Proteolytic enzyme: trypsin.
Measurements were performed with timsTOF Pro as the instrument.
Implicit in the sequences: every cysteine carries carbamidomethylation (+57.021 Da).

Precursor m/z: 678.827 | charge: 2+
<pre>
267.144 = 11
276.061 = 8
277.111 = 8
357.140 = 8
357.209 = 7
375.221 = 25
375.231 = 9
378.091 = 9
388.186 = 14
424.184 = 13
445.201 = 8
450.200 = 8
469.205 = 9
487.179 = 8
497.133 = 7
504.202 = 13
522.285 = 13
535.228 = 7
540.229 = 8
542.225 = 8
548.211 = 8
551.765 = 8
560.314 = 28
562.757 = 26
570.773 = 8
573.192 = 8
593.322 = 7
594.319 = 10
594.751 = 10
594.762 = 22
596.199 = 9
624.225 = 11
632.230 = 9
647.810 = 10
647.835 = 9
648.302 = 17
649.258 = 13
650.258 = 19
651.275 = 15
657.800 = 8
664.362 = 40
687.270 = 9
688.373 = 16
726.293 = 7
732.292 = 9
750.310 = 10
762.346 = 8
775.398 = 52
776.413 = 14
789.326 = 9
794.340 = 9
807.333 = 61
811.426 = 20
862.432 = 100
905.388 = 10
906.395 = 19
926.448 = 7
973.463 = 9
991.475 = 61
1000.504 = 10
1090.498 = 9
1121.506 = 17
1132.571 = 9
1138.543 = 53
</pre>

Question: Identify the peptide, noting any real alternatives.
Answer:
1) AFFESSQWNIK	0.99

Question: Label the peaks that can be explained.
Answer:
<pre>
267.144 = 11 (unassigned)
276.061 = 8 (unassigned)
277.111 = 8 (unassigned)
357.140 = 8 (unassigned)
357.209 = 7 (y3-NH3)
375.221 = 25 (unassigned)
375.231 = 9 (unassigned)
378.091 = 9 (unassigned)
388.186 = 14 (unassigned)
424.184 = 13 (internal FFE)
445.201 = 8 (unassigned)
450.200 = 8 (unassigned)
469.205 = 9 (unassigned)
487.179 = 8 (unassigned)
497.133 = 7 (unassigned)
504.202 = 13 (unassigned)
522.285 = 13 (unassigned)
535.228 = 7 (unassigned)
540.229 = 8 (unassigned)
542.225 = 8 (unassigned)
548.211 = 8 (unassigned)
551.765 = 8 (unassigned)
560.314 = 28 (y4)
562.757 = 26 (unassigned)
570.773 = 8 (unassigned)
573.192 = 8 (unassigned)
593.322 = 7 (unassigned)
594.319 = 10 (unassigned)
594.751 = 10 (unassigned)
594.762 = 22 (unassigned)
596.199 = 9 (unassigned)
624.225 = 11 (unassigned)
632.230 = 9 (unassigned)
647.810 = 10 (unassigned)
647.835 = 9 (unassigned)
648.302 = 17 (unassigned)
649.258 = 13 (unassigned)
650.258 = 19 (unassigned)
651.275 = 15 (b6-H2O)
657.800 = 8 (unassigned)
664.362 = 40 (unassigned)
687.270 = 9 (unassigned)
688.373 = 16 (y5)
726.293 = 7 (unassigned)
732.292 = 9 (unassigned)
750.310 = 10 (unassigned)
762.346 = 8 (unassigned)
775.398 = 52 (y6)
776.413 = 14 (unassigned)
789.326 = 9 (unassigned)
794.340 = 9 (unassigned)
807.333 = 61 (unassigned)
811.426 = 20 (unassigned)
862.432 = 100 (y7)
905.388 = 10 (unassigned)
906.395 = 19 (unassigned)
926.448 = 7 (unassigned)
973.463 = 9 (y8-H2O)
991.475 = 61 (y8)
1000.504 = 10 (unassigned)
1090.498 = 9 (unassigned)
1121.506 = 17 (y9-NH3)
1132.571 = 9 (unassigned)
1138.543 = 53 (y9)
</pre>
Likely interfering peptide: AVM[+15.9949]DDFAAFVEK, 2+, precursor 679.81. Ions: 375.22 (y3), 522.29 (y4), 593.32 (y5), 664.36 (y6), 811.43 (y7), 926.45 (y8)